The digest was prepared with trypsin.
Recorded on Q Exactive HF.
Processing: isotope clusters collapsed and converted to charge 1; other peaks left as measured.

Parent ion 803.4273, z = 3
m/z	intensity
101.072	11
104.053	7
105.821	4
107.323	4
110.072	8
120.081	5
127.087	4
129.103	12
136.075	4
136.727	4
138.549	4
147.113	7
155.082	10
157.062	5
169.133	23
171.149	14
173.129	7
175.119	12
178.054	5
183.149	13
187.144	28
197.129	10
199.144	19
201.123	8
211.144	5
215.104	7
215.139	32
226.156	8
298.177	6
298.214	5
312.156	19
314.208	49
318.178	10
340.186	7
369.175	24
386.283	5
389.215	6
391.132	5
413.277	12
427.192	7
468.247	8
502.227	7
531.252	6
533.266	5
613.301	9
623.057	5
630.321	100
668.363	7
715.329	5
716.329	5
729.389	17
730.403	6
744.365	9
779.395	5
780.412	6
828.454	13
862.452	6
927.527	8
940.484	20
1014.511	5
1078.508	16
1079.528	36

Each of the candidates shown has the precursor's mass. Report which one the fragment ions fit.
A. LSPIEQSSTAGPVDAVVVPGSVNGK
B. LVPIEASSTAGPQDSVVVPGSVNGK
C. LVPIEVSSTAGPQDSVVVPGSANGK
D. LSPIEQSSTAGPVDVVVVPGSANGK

Select D (LSPIEQSSTAGPVDVVVVPGSANGK).

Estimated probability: 0.99
Fragment annotation:
mz,ion
630.321,y7+
369.175,internal-GPVD
312.156,internal-PVD
729.389,y8+
828.454,y9+
129.103,y1-H2O+
101.072,immonium Q
318.178,y3+
613.301,y7-NH3+
927.527,y10+
201.123,b2+
468.247,internal-PIEQ
147.113,y1+
340.186,internal-PIE
427.192,internal-PGSAN
173.129,a2+
668.363,b6+
298.177,b3+
389.215,y4+
862.452,y19-NH3++
1014.511,b10+
298.214,internal-VVV
533.266,y6+